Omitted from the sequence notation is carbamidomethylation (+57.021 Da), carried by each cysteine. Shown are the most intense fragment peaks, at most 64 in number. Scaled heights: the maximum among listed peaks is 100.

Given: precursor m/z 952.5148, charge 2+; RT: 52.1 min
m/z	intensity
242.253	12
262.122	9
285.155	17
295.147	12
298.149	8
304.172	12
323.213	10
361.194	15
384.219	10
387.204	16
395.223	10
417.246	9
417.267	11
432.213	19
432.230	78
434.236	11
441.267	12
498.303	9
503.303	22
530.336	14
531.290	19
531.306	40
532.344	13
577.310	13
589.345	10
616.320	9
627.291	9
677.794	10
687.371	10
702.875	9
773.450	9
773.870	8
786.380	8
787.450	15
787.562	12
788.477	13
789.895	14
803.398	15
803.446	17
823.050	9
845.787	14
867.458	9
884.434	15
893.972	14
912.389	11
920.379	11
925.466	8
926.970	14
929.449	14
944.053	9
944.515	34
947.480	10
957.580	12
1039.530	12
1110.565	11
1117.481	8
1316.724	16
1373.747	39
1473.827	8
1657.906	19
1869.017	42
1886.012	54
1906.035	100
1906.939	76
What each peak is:
432.230	b4
1373.747	y15
503.303	a5
531.290	b5
1657.906	y18
285.155	NAV internal
1316.724	y14
361.194	b3
803.398	b9
929.449	b11-H2O
530.336	y4
893.972	y19-H2O++
957.580	y9
947.480	b11
687.371	y15++
417.246	y3
786.380	b9-NH3
Sequence: VFNAVGGGTGSGLGSLLLER
Assignment confidence: 90%
Could also be: -
PTMs: none
Precursor error: -0.7 ppm
Backbone bonds with an ion: 9 of 19
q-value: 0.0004
Cleavage: one end was not made by the enzyme

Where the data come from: Taxon: Arabidopsis thaliana. Sample details: material: seedlings; time: 10 days; extract: anti-GFP immunoprecipitation. The protease here was trypsin. Acquired on timsTOF Pro with CID.